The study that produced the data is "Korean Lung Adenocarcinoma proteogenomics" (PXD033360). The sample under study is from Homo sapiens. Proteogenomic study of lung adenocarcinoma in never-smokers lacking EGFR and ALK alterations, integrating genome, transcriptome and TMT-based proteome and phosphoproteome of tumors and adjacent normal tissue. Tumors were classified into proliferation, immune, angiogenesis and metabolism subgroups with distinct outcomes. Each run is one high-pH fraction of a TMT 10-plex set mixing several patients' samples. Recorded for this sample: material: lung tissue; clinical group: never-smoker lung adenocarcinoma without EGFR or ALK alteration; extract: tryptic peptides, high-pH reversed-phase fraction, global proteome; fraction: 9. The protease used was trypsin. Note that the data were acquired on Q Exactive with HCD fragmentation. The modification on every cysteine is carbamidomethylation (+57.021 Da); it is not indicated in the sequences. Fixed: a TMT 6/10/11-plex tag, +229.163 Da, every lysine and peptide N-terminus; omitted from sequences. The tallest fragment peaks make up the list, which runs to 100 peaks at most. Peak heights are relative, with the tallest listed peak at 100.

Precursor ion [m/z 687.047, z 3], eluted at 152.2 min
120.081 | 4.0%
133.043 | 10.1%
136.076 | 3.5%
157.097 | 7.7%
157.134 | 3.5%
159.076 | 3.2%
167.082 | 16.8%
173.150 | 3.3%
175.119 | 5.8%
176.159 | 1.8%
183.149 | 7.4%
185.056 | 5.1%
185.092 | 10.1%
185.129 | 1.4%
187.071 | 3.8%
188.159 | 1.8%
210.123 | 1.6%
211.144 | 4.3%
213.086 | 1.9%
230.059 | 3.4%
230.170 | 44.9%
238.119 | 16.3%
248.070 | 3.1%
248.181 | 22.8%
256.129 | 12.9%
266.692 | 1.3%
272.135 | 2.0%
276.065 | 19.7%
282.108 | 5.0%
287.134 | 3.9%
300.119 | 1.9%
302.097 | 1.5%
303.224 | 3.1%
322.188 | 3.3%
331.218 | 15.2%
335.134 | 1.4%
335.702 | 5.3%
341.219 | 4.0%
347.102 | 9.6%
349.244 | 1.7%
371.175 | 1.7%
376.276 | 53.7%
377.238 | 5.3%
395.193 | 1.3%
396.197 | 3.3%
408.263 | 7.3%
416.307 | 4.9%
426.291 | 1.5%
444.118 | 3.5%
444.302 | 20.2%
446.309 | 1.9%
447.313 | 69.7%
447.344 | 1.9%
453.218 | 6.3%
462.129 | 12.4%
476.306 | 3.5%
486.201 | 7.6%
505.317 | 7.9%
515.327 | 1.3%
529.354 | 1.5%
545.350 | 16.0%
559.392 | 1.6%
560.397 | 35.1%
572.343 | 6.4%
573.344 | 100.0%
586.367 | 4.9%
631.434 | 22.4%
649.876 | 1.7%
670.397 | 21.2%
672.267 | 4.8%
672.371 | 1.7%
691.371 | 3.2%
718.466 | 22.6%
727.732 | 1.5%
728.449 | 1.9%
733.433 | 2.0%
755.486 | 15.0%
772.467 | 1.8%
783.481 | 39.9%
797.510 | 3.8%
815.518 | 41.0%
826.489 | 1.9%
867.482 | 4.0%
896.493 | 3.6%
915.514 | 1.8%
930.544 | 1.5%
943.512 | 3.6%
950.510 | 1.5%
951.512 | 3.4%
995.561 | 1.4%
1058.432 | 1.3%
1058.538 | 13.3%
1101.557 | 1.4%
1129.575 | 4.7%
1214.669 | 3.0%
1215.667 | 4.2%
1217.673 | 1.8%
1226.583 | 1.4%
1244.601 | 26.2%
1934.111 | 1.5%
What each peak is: 376.276 y1 | 447.313 y2 | 560.397 y3 | 631.434 y4 | 718.466 y5 | 815.518 y6 | 408.263 y6++ | 930.544 y7 | 331.218 b1 | 444.302 b2 | 573.344 b3 | 670.397 b4 | 783.481 b5 | 943.512 b6 | 1058.538 b7 | 1129.575 b8 | 1244.601 b9 | 797.510 y6-H2O | 426.291 b2-H2O | 1226.583 b9-H2O | 303.224 a1 | 416.307 a2 | 545.350 a3 | 755.486 a5 | 915.514 a6 | 157.097 int PS-CO | 157.134 int AL-CO | 159.076 int SA | 167.082 int PS-H2O | 183.149 int PI-CO | 185.092 int PS | 185.129 int AL | 187.071 int DA | 211.144 int PI | 213.086 int DP | 238.119 int PSA-H2O | 248.070 int CD-CO | 256.129 int PSA | 276.065 int CD | 282.108 int DPS-H2O | 300.119 int DPS | 302.097 int DAD | 347.102 int CDA | 371.175 int PIC | 462.129 int CDAD | 486.201 int PICD | 672.267 int PICDAD | 133.043 Imm-C(cam) | 230.170 tag ion
Possible identities:
* TLEPICDADPSALAK - 0.90
Monoisotopic mass: 2058.1073 Da
Cleavages seen: 14 of 14
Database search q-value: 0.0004
From protein: RNA-binding protein 26 (RBM26, Q5T8P6)
Protein positions: 20-34
Residues whose order the peaks leave open: none